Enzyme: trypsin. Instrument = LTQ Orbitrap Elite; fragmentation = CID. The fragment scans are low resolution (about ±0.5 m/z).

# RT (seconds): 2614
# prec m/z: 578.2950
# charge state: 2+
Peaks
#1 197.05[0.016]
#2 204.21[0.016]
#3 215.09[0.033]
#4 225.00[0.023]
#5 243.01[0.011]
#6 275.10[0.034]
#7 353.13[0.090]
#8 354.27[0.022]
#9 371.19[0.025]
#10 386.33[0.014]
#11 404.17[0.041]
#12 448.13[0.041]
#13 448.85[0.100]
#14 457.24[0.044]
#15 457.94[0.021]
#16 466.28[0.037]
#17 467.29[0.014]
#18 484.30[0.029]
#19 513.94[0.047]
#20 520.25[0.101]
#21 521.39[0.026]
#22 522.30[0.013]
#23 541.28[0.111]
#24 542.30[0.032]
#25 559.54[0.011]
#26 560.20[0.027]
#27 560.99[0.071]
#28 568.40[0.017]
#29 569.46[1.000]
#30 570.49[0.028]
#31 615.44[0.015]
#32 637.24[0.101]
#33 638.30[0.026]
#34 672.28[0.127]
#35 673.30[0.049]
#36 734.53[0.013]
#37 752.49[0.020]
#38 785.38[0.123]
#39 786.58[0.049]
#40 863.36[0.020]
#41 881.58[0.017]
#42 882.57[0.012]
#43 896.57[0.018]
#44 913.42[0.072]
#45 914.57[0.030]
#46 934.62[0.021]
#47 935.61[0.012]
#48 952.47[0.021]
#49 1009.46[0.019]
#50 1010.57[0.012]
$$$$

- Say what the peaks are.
  215.09 [a2]; 225.00 [b2-H2O]; 275.10 [y3]; 353.13 [b3-H2O]; 371.19 [b3]; 404.17 [y4]; 457.24 [y8(2+)]; 466.28 [b4-H2O]; 484.30 [b4]; 513.94 [y9(2+)]; 541.28 [y5]; 542.30 [y5 M+1]; 569.46 [p-H2O(2+)]; 672.28 [y6]; 673.30 [y6 M+1]; 785.38 [y7]; 863.36 [b7-H2O]; 913.42 [y8]; 914.57 [y8 M+1]; 952.47 [b8]

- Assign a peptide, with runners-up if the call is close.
  EIQLMHEAGK
Confidence: very strong
Other contenders: none in contention

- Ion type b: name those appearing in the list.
  b3, b4 and b8.

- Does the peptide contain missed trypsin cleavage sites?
  None.